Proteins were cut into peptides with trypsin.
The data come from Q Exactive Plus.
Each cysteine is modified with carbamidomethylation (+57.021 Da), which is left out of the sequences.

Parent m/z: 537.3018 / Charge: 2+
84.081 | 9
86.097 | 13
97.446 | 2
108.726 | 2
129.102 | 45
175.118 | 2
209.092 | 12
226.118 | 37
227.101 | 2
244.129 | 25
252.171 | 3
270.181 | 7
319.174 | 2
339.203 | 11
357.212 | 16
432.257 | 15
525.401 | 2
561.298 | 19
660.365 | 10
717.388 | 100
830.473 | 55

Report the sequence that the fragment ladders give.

The uncharged mass of the precursor at m/z 537.3018 (2+) is 1072.589 Da.

y ladder from the C-terminus, baseline water + proton = 19.018:
y1 175.118: +156.100 = R
y3 319.174: +144.056 = a mass that would fit G + S
y4 432.257: +113.083 = L/I
y5 561.298: +129.041 = E
y6 660.365: +99.067 = V
y7 717.388: +57.023 = G
y8 830.473: +113.085 = L/I
The whole peptide (MH+) lies 243.12 above the last y ion, matching a mass that would fit D + K, or R + S

b ions in order from the N-terminus, measured from a proton (1.007):
b2 244.129: +243.122 = a mass that would fit D + K, or R + S
b3 357.212: +113.083 = L/I

Together the steps give [243.122 Da]LGVEL[144.056 Da]R, with each open stretch written as its mass. I and L are not distinguished.

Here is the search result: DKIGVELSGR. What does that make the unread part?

The gap of 243.122 is DK, calculated 243.122.
The gap of 144.056 is SG, calculated 144.053.
Its calculated mass is 1072.588 Da, and the precursor gives 1072.589.

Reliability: 99%
Annotated peaks: imm K-NH3 (84.081), imm L/I (86.097), y1 (175.118), b2-H2O (226.118), b2-NH3 (227.101), b2 (244.129), internal IGV (270.181), y3 (319.174), b3-H2O (339.203), b3 (357.212), y4 (432.257), y5 (561.298), y6 (660.365), y7 (717.388), y8 (830.473)